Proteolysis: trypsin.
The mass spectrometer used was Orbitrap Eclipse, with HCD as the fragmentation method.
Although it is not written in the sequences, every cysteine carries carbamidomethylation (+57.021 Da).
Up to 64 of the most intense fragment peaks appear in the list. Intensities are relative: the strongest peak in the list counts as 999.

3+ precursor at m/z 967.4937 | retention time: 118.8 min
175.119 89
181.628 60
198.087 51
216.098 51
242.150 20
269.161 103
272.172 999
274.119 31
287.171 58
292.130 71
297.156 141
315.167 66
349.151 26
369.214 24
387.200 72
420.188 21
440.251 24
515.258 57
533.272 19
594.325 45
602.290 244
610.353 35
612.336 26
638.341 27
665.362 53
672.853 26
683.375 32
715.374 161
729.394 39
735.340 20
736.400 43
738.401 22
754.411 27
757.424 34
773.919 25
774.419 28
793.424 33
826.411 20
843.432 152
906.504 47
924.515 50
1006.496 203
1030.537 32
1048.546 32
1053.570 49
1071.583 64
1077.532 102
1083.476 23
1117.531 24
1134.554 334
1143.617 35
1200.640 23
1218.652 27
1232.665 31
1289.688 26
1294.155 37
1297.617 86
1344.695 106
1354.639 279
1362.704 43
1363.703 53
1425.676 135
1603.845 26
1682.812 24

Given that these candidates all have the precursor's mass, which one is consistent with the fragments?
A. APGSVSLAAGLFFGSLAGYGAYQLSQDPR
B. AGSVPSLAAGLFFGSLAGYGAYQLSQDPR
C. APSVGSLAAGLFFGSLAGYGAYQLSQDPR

Chosen: B (AGSVPSLAAGLFFGSLAGYGAYQLSQDPR). Looking at matched b and y ions, we get 22 for A, 24 for B and 22 for C.

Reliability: 99%
Assigned peaks:
mz,ion
175.119,y1
198.087,b3-H2O
216.098,b3
242.150,int. QL
272.172,y2
287.171,a4
292.130,int. YQ
297.156,b4-H2O
315.167,b4
349.151,int. AGYG
369.214,int. PSLA
387.200,y3
420.188,int. GAYQ
440.251,int. PSLAA
515.258,y4
594.325,b7-H2O
602.290,y5
612.336,b7
665.362,b8-H2O
683.375,b8
715.374,y6
736.400,b9-H2O
754.411,b9
793.424,b10-H2O
826.411,y7-NH3
843.432,y7
906.504,b11-H2O
924.515,b11
1006.496,y8
1053.570,b12-H2O
1071.583,b12
1077.532,y9
1117.531,y10-NH3
1134.554,y10
1200.640,b13-H2O
1218.652,b13
1297.617,y11
1344.695,b15-H2O
1354.639,y12
1362.704,b15
1363.703,b15 isotope
1425.676,y13
1603.845,b18
1682.812,y16